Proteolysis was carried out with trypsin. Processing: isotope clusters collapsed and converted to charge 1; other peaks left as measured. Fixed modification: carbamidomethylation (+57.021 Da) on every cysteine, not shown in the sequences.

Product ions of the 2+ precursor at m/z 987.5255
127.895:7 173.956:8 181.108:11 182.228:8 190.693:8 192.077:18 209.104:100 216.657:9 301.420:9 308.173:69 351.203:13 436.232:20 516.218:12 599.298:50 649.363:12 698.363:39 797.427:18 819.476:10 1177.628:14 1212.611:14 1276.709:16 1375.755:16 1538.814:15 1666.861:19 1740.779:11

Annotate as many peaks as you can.
y3 (351.203), y6 (649.363), y8 (819.476), y11 (1177.628), y12 (1276.709), y13 (1375.755), y14 (1538.814), y15 (1666.861), b2 (209.104), b3 (308.173), b4 (436.232), b5 (599.298), b6 (698.363), b7 (797.427), b11 (1212.611), a2 (181.108)

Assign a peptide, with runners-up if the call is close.
1. AHVQYVVTEQGIANLFGK | 99%

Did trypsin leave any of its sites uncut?
The peptide contains none.

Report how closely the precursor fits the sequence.
The mass error is -0.3 ppm, as the calculated m/z is 987.5258.

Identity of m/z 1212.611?
You are looking at b11 at m/z 1212.611, which corresponds to the first 11 residues (AHVQYVVTEQG), charge 1+.

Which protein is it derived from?
Uncharacterized protein LOC113494683 (LOC113494683, A0A7E5VKR0, Trichoplusia ni), residues 426 to 443.